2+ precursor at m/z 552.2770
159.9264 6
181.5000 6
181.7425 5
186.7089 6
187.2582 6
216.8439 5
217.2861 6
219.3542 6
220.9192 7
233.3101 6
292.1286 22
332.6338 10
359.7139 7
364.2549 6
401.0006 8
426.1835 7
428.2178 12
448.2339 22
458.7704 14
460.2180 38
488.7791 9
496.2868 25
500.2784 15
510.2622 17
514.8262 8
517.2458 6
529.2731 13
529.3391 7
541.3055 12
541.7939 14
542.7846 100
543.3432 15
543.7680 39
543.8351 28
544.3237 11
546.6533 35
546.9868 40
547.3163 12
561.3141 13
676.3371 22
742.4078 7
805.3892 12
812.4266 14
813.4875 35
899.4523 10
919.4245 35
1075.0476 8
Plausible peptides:
#1 ALNEDLRSW 99%
Mods: none | Elemental formula: C48H74N14O16 | Calculated monoisotopic mass: 1102.5407 Da | Error: -1.2 ppm | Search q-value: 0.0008 | Precursor neutral mass: 1102.539 Da | Order not fixed by the main ion series: A1-L2
Ion assignments:
159.9264 6 ?
181.5000 6 ?
181.7425 5 ?
186.7089 6 ?
187.2582 6 ?
216.8439 5 ?
217.2861 6 ?
219.3542 6 ?
220.9192 7 ?
233.3101 6 ?
292.1286 22 y(2)
332.6338 10 ?
359.7139 7 ?
364.2549 6 ?
401.0006 8 ?
426.1835 7 ?
428.2178 12 b(4)
448.2339 22 y(3)
458.7704 14 ?
460.2180 38 y(7)(2+)
488.7791 9 ?
496.2868 25 ?
500.2784 15 ?
510.2622 17 ?
514.8262 8 ?
517.2458 6 ?
529.2731 13 ?
529.3391 7 ?
541.3055 12 ?
541.7939 14 ?
542.7846 100 ?
543.3432 15 ?
543.7680 39 prec-NH3(2+)
543.8351 28 ?
544.3237 11 ?
546.6533 35 ?
546.9868 40 ?
547.3163 12 ?
561.3141 13 y(4)
676.3371 22 y(5)
742.4078 7 ?
805.3892 12 y(6)
812.4266 14 b(7)
813.4875 35 ?
899.4523 10 b(8)
919.4245 35 y(7)
1075.0476 8 ?

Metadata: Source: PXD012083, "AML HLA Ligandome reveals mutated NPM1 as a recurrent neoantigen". Sample species: Homo sapiens. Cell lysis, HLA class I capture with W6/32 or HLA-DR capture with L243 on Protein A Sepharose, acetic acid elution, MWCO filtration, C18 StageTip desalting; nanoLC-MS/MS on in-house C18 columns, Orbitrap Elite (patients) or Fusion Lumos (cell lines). Sample conditions: material: peripheral blood mononuclear cells; clinical group: acute myeloid leukemia; extract: HLA-bound peptides (immunoprecipitation). The experiment did not involve protease digestion of the sample. These are CID spectra.